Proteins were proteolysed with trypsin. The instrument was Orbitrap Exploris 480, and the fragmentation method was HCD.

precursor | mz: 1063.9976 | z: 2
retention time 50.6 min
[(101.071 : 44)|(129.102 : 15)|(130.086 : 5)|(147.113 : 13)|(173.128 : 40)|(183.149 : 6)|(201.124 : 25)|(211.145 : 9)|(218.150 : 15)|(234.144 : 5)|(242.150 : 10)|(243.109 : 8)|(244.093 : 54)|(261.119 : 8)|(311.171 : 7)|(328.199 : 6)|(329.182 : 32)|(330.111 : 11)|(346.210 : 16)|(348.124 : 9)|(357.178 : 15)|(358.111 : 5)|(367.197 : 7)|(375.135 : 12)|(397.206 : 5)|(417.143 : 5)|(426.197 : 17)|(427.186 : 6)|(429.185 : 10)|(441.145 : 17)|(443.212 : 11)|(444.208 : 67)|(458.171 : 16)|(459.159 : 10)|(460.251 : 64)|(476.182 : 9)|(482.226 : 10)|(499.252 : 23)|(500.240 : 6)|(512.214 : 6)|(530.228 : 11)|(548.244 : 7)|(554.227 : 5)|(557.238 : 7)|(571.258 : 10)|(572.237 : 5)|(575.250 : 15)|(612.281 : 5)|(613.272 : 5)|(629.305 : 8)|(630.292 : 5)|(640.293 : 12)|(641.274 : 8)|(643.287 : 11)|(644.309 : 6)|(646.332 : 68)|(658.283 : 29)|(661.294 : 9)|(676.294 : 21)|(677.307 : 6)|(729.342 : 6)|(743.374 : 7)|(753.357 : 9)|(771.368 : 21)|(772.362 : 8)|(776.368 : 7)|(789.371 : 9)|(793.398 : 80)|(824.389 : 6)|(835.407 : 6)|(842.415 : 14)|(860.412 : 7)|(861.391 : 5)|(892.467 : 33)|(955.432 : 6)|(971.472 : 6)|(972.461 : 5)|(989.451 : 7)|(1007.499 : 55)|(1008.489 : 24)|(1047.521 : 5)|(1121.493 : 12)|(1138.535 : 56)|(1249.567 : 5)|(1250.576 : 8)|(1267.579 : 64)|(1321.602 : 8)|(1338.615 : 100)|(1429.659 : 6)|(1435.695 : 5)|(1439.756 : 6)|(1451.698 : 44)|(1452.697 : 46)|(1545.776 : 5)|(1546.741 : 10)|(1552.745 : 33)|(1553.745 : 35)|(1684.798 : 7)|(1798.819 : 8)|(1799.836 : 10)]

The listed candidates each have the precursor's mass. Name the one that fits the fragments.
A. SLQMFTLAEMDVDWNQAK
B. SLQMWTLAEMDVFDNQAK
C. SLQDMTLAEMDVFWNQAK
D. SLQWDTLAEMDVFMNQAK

SLQDMTLAEMDVFWNQAK, candidate C. b and y ions with a match: 11 for A, 9 for B, 20 for C and 8 for D.

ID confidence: confident, 99%
Marked peaks:
- immonium Q, 101.071
- y1-18, 129.102
- y1-17, 130.086
- y1, 147.113
- a2, 173.128
- b2, 201.124
- y2, 218.150
- internal LQ, 242.150
- internal NQ, 243.109
- internal QD, 244.093
- b3-18, 311.171
- y3-18, 328.199
- b3, 329.182
- internal DMT-18, 330.111
- y3, 346.210
- internal DMT, 348.124
- internal LQD, 357.178
- internal QDM, 375.135
- b4-18, 426.197
- b4-17, 427.186
- b4, 444.208
- y4, 460.251
- internal QDMT, 476.182
- b5-18, 557.238
- b5, 575.250
- y5-17, 629.305
- y5, 646.332
- b6-18, 658.283
- y11-17(2+), 661.294
- b6, 676.294
- b7-18, 771.368
- b7-17, 772.362
- y6-17, 776.368
- y6, 793.398
- b8-18, 842.415
- b8, 860.412
- y7, 892.467
- y16-17(2+), 955.432
- y8, 1007.499
- y9, 1138.535
- y10-18, 1249.567
- y10, 1267.579
- y11, 1338.615
- y12, 1451.698
- y12 M+1, 1452.697
- y13, 1552.745
- y13 M+1, 1553.745
- y15, 1798.819
- y15 M+1, 1799.836